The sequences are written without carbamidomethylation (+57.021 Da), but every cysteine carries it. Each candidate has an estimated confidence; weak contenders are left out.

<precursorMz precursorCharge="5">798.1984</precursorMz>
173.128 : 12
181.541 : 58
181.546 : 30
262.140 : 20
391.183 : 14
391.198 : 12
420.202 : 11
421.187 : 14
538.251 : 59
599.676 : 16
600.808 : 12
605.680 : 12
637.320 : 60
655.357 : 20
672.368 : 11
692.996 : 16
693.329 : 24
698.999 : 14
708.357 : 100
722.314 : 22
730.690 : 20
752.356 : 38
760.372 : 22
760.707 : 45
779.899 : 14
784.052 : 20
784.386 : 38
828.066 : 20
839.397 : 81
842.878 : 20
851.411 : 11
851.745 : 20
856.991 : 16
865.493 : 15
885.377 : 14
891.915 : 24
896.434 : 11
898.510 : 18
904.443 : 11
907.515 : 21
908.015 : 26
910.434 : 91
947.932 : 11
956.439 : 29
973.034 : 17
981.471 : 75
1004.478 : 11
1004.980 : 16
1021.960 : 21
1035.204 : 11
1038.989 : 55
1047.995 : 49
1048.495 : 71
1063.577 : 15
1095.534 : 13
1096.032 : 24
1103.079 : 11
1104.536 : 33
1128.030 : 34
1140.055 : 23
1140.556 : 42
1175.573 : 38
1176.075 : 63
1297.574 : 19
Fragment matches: 421.187 y4 | 655.357 b5 | 722.314 y7 | 856.991 b15^2+ | 865.493 b7 | 885.377 y8 | 891.915 y16^2+ | 898.510 b16-H2O^2+ | 907.515 b16^2+ | 908.015 b16^2+ M+1 | 947.932 y17-NH3^2+ | 956.439 y17^2+ | 973.034 b17^2+ | 1021.960 y18^2+ | 1103.079 b19^2+ | 1297.574 y12
Putative IDs:
* YQIHIPLPPKIDPTVTMMQ(deam)VEEKPDVTYSDVGGCK - 90%
Mods: deamidation on Q19
Formula: C177H280N42O56S3
Calculated mass: 3985.9515 Da
Precursor error: +1.0 ppm
Share of listed intensity explained: 16%
Backbone bonds with an ion: 11 of 34
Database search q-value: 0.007
Observed mass: 3985.956 Da
Residues whose order the peaks leave open: Y1-I5, P6-L7, P8-V15, V20-K23, P24-T27, S29-V31, G32-K35

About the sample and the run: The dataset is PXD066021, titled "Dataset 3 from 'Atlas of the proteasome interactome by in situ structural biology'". Taxon: Homo sapiens. Sample conditions: strain: HCT116; material: cells; genotype: RPN11 biotin-TEV tagged knock-in; treatment: in situ SDA UV crosslinking. The proteins had been digested by trypsin. MS/MS acquired on Orbitrap Eclipse.